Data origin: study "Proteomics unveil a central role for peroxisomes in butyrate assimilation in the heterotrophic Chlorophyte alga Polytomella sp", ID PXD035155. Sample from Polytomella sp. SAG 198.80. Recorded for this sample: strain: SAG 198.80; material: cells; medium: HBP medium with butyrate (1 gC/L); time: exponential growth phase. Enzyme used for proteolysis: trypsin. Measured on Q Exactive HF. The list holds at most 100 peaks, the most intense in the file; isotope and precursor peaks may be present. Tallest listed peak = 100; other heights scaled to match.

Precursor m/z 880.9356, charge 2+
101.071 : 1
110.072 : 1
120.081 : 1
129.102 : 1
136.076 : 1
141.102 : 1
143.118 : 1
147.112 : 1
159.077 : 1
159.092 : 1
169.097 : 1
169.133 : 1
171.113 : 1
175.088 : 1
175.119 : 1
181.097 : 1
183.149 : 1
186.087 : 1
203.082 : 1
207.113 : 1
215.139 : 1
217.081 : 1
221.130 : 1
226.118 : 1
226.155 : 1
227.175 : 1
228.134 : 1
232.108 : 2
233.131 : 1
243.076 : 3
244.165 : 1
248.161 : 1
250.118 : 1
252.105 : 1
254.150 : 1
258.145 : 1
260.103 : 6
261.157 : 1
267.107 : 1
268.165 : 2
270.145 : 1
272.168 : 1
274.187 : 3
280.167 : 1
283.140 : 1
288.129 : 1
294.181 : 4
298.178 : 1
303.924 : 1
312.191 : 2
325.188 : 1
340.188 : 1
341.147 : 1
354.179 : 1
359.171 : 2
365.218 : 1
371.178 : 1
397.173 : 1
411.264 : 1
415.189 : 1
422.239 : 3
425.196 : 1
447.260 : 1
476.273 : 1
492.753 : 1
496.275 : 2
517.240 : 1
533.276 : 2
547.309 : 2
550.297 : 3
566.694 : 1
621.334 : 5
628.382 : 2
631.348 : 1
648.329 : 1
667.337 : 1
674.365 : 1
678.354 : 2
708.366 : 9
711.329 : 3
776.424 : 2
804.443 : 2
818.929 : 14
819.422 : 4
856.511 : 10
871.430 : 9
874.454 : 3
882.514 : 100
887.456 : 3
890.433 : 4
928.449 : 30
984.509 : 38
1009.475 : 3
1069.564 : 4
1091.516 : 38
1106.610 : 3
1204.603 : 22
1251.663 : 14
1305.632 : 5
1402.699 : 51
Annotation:
147.11  y1+
294.18  y2+
365.22  y3+
422.24  y4+
550.30  y5+
621.33  y6+
708.37  y7+
871.43  y8+
928.45  y9+
1091.52  y10+
1204.60  y11+
1402.70  y13+
260.10  b2+
359.17  b3+
890.43  b8+
129.10  y1-H2O+
533.28  y5-NH3+
232.11  a2+
159.08  int(SA)
186.09  int(QG)
215.14  int(TL)
280.17  int(VPT-H2O)
298.18  int(VPT)
312.19  int(PTL)
101.07  Q immonium
120.08  F immonium
136.08  Y immonium
159.09  W immonium
Proposed sequence: GW[Oxidation]VPTLYGYSAQGAFK
Probability correct: 75%
Close rivals: none